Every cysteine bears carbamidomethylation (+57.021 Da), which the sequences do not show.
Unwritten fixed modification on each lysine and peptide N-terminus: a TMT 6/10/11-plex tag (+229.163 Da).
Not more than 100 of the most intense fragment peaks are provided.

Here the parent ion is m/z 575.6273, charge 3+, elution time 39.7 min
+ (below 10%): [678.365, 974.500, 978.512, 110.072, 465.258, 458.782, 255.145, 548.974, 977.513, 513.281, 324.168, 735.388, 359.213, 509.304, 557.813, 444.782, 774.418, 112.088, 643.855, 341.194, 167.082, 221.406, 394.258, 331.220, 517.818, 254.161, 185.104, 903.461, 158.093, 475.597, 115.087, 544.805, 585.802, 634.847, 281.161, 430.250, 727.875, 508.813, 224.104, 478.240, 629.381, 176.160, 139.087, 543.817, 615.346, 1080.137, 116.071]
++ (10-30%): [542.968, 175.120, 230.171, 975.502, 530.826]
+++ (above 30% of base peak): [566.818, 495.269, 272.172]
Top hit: EAKETDPGS[+79.9663]PR
Assignment confidence: near certain, 99%
Close rivals: none in contention
Modifications: phosphorylation on S9
Chemical formula: C64[13C]8H120N17[15N]2O27P
Calculated mass: 1723.8548 Da
Share of listed intensity explained: 74%
Bond coverage: 10 of 10
Protein match: Vigilin (Hdlbp, Q8VDJ3)
Protein's organism: Mus musculus
Measured neutral mass: 1723.860 Da
Stretches of unproven order: none
Peaks accounted for:
b6²⁺	566.82
y5-H3PO4	495.27
y2	272.17
precursor-H3PO4³⁺	542.97
y1	175.12
cleaved tag	230.17
b9-H3PO4²⁺	678.37
b4²⁺	458.78
y2-NH3	255.15
b1	359.21
b5²⁺	509.30
b6-H2O²⁺	557.81
imm. R-NH3	112.09
b8²⁺	643.86
y3-H3PO4	341.19
b3²⁺	394.26
a1	331.22
y2-H2O	254.16
y1-NH3	158.09
b8-H2O²⁺	634.85
b2	430.25
b7²⁺	615.35

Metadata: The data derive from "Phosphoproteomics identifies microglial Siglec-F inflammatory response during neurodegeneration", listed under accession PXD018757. Species of origin: Mus musculus. Conditions of this sample: method: TMT labelled, phosphopeptide enrichment, LC-MS/MS. Proteolysis: trypsin. Ions fragmented via HCD.